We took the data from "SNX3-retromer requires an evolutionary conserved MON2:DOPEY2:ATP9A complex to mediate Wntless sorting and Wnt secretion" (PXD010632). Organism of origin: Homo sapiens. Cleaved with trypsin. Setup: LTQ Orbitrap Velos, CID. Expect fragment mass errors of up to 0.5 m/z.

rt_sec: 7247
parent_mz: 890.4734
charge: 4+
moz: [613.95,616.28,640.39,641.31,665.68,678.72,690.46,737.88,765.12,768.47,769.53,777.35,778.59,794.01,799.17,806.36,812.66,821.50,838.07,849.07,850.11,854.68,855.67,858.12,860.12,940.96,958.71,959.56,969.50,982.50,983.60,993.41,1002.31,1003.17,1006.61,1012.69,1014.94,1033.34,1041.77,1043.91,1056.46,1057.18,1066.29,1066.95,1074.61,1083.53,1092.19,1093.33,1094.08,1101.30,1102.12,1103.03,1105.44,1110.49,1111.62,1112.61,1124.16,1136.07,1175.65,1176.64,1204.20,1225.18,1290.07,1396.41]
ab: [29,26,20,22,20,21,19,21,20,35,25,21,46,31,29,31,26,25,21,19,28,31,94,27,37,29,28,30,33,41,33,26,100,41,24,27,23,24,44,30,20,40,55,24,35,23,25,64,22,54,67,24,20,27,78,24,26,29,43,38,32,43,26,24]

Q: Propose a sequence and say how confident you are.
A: LGELK(+8.01)EQYSTSLAQSEAELK(+8.01)QVQTLQDELQK(+8.01) - secure, 99%

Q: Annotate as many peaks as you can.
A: {"640.39": "y5", "768.47": "y6", "794.01": "y13^2+", "806.36": "b7", "860.12": "b23^3+", "958.71": "y16^2+", "969.50": "b8", "982.50": "y8", "1002.31": "y17^2+", "1056.46": "b9", "1066.29": "y18^2+", "1110.49": "y9", "1111.62": "b20^2+", "1175.65": "b21^2+", "1225.18": "b22^2+", "1396.41": "b25^2+"}

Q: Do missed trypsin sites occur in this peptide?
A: None present.

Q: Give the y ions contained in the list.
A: y5, y6, y8, y9, y13, y16, y17 and y18.

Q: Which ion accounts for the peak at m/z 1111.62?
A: Ion b20^2+ is the peak at m/z 1111.62: the first 20 residues (LGELKEQYSTSLAQSEAELK), charge 2+.